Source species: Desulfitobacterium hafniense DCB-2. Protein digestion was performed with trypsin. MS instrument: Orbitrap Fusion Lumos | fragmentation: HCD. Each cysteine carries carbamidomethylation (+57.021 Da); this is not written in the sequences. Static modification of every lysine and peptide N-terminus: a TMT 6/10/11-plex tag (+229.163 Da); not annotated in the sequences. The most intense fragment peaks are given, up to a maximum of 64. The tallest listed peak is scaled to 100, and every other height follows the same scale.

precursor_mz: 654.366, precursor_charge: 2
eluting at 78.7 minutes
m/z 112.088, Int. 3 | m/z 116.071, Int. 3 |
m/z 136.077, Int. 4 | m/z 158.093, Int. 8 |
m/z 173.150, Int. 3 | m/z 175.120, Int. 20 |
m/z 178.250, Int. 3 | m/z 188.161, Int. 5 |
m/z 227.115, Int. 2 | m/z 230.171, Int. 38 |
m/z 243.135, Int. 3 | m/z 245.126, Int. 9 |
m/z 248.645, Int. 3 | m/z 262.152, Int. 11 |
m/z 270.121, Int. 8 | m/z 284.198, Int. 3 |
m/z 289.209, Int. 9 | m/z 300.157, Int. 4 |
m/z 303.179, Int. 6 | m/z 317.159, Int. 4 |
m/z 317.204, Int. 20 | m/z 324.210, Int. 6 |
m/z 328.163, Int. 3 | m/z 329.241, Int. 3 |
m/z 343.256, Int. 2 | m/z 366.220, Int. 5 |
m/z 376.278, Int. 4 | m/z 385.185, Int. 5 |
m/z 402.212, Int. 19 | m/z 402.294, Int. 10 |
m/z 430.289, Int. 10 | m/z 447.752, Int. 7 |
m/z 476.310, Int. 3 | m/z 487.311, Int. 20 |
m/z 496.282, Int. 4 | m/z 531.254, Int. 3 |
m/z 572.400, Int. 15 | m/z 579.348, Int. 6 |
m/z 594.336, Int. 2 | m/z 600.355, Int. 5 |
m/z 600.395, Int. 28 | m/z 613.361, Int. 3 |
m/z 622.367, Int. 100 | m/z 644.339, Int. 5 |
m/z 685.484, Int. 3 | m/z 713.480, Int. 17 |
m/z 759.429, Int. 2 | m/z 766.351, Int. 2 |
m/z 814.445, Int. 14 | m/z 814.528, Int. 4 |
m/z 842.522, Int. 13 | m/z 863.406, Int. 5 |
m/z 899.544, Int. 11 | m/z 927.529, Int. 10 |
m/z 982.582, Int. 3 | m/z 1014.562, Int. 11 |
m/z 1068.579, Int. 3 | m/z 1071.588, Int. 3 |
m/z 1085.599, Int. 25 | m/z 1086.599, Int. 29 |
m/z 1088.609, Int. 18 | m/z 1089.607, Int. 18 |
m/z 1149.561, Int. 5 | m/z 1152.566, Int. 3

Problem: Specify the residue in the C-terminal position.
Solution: R, arginine.

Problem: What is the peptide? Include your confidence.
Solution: SIGILEGM(ox)SR
Probability correct: 0.99

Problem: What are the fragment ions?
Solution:
622.367 → precursor-64^2
230.171 → cleaved tag
600.395 → b4
317.204 → b1
487.311 → b3
175.120 → y1
402.212 → y7-18^2
713.480 → b5
572.400 → a4
814.445 → y8-64
842.522 → b6
899.544 → b7
262.152 → y2
927.529 → y9-64
402.294 → a2
430.289 → b2
289.209 → a1
245.126 → y2-17
158.093 → y1-17
644.339 → y6-64
814.528 → a6
300.157 → int(LEG)
112.088 → imm R-17
685.484 → a5
284.198 → int(IGI)
982.582 → b8-64
531.254 → y5-64

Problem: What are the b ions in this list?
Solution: b1, b2, b3, b4, b5, b6 and b7.